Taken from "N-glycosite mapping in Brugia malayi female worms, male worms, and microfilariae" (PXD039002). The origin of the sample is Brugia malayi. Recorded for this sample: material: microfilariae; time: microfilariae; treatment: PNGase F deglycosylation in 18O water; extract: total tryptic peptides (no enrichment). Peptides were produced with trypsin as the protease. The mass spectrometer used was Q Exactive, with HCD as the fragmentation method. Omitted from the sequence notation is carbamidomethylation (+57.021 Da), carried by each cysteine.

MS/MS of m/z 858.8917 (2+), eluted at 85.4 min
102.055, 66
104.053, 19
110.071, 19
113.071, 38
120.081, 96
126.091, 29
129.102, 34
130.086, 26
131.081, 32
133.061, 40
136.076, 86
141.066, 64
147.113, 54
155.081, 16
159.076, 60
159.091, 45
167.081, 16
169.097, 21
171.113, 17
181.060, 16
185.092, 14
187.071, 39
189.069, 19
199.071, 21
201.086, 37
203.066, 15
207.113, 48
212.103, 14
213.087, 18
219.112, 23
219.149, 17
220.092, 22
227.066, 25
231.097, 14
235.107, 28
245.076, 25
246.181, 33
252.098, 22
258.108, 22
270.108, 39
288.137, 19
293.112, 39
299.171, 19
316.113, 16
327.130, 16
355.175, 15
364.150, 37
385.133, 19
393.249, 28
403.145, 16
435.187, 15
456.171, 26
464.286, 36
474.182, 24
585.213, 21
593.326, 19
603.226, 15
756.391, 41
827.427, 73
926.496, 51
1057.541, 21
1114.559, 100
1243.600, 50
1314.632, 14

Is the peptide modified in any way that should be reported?
No modification to report.

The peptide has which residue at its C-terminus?
Lysine, K.

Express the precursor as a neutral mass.
Subtract 1.00728 from the m/z and multiply the result by 2: 1715.769 Da.

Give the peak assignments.
y1 +K 147.113
y2 +V 246.181
y3 +F 393.249
y4 +A 464.286
y5 +E 593.326
y6 +Y 756.391
y7 +A 827.427
y8 +V 926.496
y9 +M 1057.541
y10 +G 1114.559
y11 +E 1243.600
y12 +A 1314.632
b2 +GT 159.076
b4 +ED 403.145
b5 +A 474.182
b6 +E 603.226
y1-H2O 129.102
y1-NH3 130.086
b2-H2O 141.066
b3-H2O 270.108
b4-H2O 385.133
b5-H2O 456.171
b6-H2O 585.213
a2 131.081
internal-VA 171.113
internal-DA 187.071
internal-GM 189.069
internal-AE 201.086
internal-AY-CO 207.113
internal-TE-H2O 213.087
internal-AF 219.112
internal-ED-H2O 227.066
internal-TE 231.097
internal-AY 235.107
internal-ED 245.076
internal-AEG 258.108
internal-GMV 288.137
internal-YE 293.112
internal-EDA 316.113
internal-AYE 364.150
internal-AYEA 435.187
Imm-E 102.055
Imm-M 104.053
Imm-F 120.081
Imm-Y 136.076

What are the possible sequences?
#1 GTEDAEGMVAYEAFVK | 99%